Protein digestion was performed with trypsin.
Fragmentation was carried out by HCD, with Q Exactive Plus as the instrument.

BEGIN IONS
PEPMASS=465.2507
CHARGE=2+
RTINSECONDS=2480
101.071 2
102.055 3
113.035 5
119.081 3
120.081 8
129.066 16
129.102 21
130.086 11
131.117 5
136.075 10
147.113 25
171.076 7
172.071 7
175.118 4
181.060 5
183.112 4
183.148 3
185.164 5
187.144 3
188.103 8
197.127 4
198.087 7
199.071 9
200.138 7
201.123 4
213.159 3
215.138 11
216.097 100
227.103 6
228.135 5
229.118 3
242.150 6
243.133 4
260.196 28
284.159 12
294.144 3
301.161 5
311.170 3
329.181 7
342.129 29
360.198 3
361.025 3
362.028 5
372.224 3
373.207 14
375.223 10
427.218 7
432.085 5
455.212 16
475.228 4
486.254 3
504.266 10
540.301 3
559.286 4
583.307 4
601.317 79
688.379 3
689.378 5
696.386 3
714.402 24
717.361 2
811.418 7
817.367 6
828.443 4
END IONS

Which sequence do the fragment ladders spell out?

The precursor ion at m/z 465.2507 carries charge 2+, so its neutral mass is 928.487 Da.

y series, C-terminal end first, starting from the mass of water plus a proton (19.018):
y1 147.113: +128.095 = K
y2 260.196: +113.083 = L/I
y3 375.223: +115.027 = D
y4 504.266: +129.043 = E
y5 601.317: +97.051 = P
y6 714.402: +113.085 = L/I
y7 828.443: +114.041 = N
From the last y ion to the whole peptide (MH+): 101.05 = T

Series: b; read from: N-terminus; start: a proton (1.007):
b2 216.097: +215.090 = tentatively N + T, or Q + S, order unknown
b3 329.181: +113.084 = L/I

matched_peptide = TNLPEDLK; calculated_mass = 928.487 Da. The steps do not tell L from I, so the letters chosen there are not shown by the ladders.

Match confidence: 99%
Matched peaks: 216.097 -> b2 | 601.317 -> y5 | 342.129 -> int(PED) | 260.196 -> y2 | 147.113 -> y1 | 714.402 -> y6 | 129.102 -> y1-H2O | 455.212 -> int(LPED) | 130.086 -> y1-NH3 | 375.223 -> y3 | 504.266 -> y4 | 199.071 -> b2-NH3 | 188.103 -> a2 | 329.181 -> b3 | 811.418 -> y7-NH3 | 200.138 -> int(NL-CO) | 198.087 -> b2-H2O | 227.103 -> int(PE) | 228.135 -> int(NL) | 301.161 -> y5++ | 201.123 -> int(DL-CO) | 828.443 -> y7 | 583.307 -> y5-H2O | 102.055 -> E immonium | 486.254 -> y4-H2O | 696.386 -> y6-H2O | 311.170 -> b3-H2O | 229.118 -> int(DL)